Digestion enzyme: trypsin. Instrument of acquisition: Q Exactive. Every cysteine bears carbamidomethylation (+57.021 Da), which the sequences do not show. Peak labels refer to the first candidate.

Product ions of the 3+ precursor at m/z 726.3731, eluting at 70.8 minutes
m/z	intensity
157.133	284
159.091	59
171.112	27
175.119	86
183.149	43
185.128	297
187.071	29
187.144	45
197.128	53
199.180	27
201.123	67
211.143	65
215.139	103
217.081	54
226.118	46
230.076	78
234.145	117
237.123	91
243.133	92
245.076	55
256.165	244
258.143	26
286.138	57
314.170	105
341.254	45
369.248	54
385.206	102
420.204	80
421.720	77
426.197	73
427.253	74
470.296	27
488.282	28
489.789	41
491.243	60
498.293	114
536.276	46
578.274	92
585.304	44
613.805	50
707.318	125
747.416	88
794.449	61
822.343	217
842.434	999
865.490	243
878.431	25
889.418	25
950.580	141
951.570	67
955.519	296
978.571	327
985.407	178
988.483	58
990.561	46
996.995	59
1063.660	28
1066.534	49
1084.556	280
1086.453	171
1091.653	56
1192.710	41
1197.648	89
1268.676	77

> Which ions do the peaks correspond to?
y2: 234.145
y4: 420.204
y5: 491.243
y6: 578.274
y7: 707.318
y8: 822.343
y9: 985.407
y10: 1086.453
y19++: 996.995
b2: 185.128
b3: 256.165
b9: 865.490
b10: 978.571
b10++: 489.789
b11: 1091.653
b12: 1192.710
y5-H2O++: 237.123
y19-NH3++: 988.483
a2: 157.133
a10: 950.580
a11: 1063.660
internal GL: 171.112
internal PI-CO: 183.149
internal AD: 187.071
internal LT-CO: 187.144
internal LT-H2O: 197.128
internal PI: 211.143
internal LT: 215.139
internal ES: 217.081
internal DE: 245.076

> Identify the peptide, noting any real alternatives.
AIADRPIAGLLTYDESAGESK
Confidence in the match: high, 98%

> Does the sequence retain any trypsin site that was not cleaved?
None.

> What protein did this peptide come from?
Uncharacterized protein (PANT1444_LOCUS20107, A0A7S0NFP0), residues 107 to 127 (shared; other genes: 1).

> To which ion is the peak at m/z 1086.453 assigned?
Identity of m/z 1086.453: y10 - the last 10 residues (TYDESAGESK), charge 1+.